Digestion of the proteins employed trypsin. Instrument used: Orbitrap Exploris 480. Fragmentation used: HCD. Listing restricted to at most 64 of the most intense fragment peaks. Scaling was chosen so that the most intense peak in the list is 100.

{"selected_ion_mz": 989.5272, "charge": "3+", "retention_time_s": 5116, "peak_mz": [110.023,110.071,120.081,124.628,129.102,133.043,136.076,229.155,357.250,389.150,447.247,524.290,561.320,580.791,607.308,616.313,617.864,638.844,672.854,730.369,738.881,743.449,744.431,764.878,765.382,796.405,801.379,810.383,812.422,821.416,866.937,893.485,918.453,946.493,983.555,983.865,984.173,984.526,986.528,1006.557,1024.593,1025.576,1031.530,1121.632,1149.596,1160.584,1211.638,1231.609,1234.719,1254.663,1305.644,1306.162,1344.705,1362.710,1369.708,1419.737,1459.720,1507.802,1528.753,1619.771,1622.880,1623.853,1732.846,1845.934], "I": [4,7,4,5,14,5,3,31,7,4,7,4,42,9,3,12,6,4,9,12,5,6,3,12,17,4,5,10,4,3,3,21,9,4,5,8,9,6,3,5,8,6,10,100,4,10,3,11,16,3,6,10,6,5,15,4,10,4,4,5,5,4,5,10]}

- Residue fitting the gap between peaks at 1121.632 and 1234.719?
  Measured gap 113.087 versus residue mass 113.084: a match to leucine or isoleucine (L/I).

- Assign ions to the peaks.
  229.155 -> y2 +PL, 357.250 -> y3 +K, 1024.593 -> y9, 1121.632 -> y10 +P, 561.320 -> y10^2, 1234.719 -> y11 +L, 617.864 -> y11^2, 1622.880 -> y14 +DC[+57.0215]I, 1254.663 -> y23^2, 1419.737 -> y27^2, 918.453 -> b10, 1031.530 -> b11 +L, 1160.584 -> b12 +E, 580.791 -> b12^2, 1231.609 -> b13 +A, 616.313 -> b13^2, 1344.705 -> b14 +L, 672.854 -> b14^2, 1459.720 -> b15 +D, 730.369 -> b15^2, 1619.771 -> b16 +C[+57.0215], 810.383 -> b16^2, 1732.846 -> b17 +I, 866.937 -> b17^2, 1845.934 -> b18 +L, 1305.644 -> b25^2, 1369.708 -> b26^2 +K, 1006.557 -> y9-H2O, 607.308 -> b13-H2O^2, 801.379 -> b16-H2O^2, 389.150 -> internal LDC[+57.0215], 133.043 -> immonium C(cam)

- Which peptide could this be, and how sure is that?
  KDGSASGTTLLEALDC[+57.0215]ILPPTRPTDKPL - 0.99